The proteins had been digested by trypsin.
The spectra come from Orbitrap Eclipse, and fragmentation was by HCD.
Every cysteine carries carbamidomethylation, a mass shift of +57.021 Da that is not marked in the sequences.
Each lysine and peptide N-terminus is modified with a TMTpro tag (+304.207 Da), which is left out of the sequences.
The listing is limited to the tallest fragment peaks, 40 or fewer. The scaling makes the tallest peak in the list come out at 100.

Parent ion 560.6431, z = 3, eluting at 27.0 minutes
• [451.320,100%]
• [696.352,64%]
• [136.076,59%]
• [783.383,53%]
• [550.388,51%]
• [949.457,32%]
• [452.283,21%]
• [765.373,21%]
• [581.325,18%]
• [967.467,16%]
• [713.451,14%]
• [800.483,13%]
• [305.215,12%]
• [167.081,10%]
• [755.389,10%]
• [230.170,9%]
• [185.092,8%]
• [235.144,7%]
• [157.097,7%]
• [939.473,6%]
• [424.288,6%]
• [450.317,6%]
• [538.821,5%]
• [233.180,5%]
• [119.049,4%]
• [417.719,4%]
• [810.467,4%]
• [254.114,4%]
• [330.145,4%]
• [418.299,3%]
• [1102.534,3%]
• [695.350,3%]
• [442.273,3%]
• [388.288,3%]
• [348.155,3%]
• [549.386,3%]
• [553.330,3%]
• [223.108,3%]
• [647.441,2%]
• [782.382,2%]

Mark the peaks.
ion	m/z
y1+	451.320
y2+	550.388
y3+	713.451
y4+	800.483
b1+	452.283
b2+	581.325
b3+	696.352
b4+	783.383
b6+	967.467
b4-H2O+	765.373
b6-H2O+	949.457
a1+	424.288
a2+	553.330
a4+	755.389
a6+	939.473
int SP-CO	157.097
int SP-H2O	167.081
int SP	185.092
int PSY-H2O	330.145
int PSY	348.155
imm. Y	136.076
whole tag	305.215

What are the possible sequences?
{"FEDSPSYVK": "almost certain"}

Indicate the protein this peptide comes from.
SWI/SNF-related matrix-associated actin-dependent regulator of chromatin subfamily A member 5 (SMARCA5, O60264), residues 168 to 176.

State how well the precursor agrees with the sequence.
Referenced to the computed m/z of 560.6427, the error is +0.7 ppm.

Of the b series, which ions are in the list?
b1, b2, b3, b4 and b6.